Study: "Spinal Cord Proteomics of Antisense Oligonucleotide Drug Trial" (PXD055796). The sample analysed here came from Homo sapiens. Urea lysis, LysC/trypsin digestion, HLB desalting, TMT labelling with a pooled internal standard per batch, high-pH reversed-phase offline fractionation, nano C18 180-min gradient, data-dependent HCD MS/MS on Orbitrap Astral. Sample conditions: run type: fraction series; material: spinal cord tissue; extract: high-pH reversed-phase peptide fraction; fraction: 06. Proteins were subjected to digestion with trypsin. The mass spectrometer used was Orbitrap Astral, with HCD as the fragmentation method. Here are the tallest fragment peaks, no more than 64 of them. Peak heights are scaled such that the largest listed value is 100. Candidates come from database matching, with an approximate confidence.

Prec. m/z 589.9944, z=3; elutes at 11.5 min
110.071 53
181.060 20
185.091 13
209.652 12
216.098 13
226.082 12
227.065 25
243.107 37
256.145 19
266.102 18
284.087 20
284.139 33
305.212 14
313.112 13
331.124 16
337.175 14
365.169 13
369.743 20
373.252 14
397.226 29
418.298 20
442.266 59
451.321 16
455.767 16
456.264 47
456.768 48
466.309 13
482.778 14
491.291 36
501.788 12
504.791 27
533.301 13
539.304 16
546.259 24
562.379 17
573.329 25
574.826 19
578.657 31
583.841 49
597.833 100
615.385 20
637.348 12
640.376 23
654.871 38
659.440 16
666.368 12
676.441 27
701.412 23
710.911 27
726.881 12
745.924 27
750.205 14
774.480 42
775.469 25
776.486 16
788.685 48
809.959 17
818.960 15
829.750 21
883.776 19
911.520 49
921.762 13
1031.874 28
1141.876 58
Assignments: 418.30 -> b1+, 659.44 -> b3+, 911.52 -> b5+, 456.26 -> b5++, 504.79 -> b6++, 597.83 -> b7++, 710.91 -> b9++, 243.11 -> y2-H2O+, 331.12 -> y3-NH3+, 546.26 -> y9-H2O++, 745.92 -> b10-NH3++, 809.96 -> b11-NH3++, 442.27 -> int(LLSQ), 110.07 -> imm. H, 305.21 -> whole tag, 456.77 -> b5++ isotope
Hits:
#1 [+304.2071]-LLQDHPWLLSQN: confident, 98%
PTMs: a TMTpro tag on the N-terminus
Monoisotopic mass: 1766.9640 Da
Error: -1.5 ppm
Matched intensity: 36%
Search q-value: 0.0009
From protein: ATP-citrate synthase (ACLY, P53396)
Location: 43-54
Taxon: Homo sapiens
Observed mass: 1766.961 Da
Residues the ladder does not order: L2-Q3, D4-H5, S10-N12